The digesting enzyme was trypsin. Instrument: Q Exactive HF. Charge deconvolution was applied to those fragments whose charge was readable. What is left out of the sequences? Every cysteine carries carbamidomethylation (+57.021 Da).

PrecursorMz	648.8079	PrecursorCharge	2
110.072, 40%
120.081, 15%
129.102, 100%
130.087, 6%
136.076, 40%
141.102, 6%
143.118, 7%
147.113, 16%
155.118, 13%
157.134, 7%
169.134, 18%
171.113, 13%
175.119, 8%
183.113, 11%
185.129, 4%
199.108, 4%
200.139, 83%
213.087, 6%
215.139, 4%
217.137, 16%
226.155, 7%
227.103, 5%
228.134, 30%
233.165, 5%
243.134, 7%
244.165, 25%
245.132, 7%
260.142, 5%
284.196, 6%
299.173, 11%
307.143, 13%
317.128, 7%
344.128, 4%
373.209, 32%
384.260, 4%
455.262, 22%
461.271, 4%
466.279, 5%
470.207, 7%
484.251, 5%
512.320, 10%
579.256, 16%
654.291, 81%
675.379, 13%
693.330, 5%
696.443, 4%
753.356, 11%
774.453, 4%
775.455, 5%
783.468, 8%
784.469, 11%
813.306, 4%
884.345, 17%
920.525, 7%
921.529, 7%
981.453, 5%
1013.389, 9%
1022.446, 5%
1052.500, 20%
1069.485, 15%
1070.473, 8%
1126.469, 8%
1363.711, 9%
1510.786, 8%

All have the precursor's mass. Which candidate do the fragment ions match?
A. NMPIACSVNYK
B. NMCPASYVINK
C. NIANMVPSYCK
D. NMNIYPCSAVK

C fits best. Matching the b and y ions to the spectrum gives 1 for A, 1 for B, 8 for C and 1 for D.

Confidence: 0.99
Marked peaks:
y1-18	129.10
a2	200.14
y5	654.29
Y immonium	136.08
b2	228.13
y1	147.11
y9	1069.49
y2	307.14
y6	753.36
b3	299.17
ANM internal	317.13
y3	470.21
y1-17	130.09